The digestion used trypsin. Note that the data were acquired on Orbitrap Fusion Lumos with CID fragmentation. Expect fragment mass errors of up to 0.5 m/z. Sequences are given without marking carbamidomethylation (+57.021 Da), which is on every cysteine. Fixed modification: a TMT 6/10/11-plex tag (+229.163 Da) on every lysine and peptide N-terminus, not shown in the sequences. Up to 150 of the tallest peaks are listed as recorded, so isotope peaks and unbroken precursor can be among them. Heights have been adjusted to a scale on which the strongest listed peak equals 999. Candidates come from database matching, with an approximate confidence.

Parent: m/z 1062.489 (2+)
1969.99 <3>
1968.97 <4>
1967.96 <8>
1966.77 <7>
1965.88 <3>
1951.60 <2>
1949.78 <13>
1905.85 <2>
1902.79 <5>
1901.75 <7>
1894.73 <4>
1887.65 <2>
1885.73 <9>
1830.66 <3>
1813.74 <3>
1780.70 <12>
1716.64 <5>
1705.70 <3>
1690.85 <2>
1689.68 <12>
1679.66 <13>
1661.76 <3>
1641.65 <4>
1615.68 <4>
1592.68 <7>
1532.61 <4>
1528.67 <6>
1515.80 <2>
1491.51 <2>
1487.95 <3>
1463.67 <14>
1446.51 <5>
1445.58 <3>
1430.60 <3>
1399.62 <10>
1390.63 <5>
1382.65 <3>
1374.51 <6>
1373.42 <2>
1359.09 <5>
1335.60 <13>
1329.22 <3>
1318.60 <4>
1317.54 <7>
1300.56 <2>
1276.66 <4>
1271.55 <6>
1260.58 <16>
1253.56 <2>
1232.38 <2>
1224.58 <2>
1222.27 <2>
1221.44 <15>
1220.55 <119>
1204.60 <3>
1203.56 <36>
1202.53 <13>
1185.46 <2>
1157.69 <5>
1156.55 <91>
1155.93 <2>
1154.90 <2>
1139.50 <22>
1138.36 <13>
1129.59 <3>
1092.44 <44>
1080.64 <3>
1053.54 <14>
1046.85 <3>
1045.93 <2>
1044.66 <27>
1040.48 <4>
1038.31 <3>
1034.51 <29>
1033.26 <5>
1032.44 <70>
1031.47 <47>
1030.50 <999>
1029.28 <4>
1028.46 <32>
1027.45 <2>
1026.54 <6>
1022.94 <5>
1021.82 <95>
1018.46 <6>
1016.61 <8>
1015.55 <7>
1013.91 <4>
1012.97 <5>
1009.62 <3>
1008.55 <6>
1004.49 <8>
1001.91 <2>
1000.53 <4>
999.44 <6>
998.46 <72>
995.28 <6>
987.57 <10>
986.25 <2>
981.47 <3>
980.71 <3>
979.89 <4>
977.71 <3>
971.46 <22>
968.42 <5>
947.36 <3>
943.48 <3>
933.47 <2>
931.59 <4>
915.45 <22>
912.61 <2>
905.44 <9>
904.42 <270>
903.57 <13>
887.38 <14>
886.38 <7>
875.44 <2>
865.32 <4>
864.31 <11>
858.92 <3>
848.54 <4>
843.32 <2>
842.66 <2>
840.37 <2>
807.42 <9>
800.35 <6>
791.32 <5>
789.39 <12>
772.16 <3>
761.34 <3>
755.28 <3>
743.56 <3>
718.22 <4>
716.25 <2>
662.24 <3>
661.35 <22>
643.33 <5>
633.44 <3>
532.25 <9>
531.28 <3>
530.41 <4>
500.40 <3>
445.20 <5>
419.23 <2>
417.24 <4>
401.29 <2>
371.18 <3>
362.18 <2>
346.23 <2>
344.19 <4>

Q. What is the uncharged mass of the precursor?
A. (m/z − 1.00728) × 2 = 2122.963 Da.

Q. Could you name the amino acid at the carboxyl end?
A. Arginine (R).

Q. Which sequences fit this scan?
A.
  NTSEQDQPMGGWEM(+15.99)IR (0.99)

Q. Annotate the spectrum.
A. 904.42 = b6, 1220.55 = y10, 1032.44 = b7, 1092.44 = y9, 1203.56 = y10-NH3, 661.35 = b4, 1221.44 = y10 iso1, 905.44 = b6 iso1, 1033.26 = b7 iso1, 662.24 = b4 iso1, 1204.60 = y10-NH3 iso1

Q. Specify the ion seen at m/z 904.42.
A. That's b6 at m/z 904.42, in other words the first 6 residues (NTSEQD), charge 1+.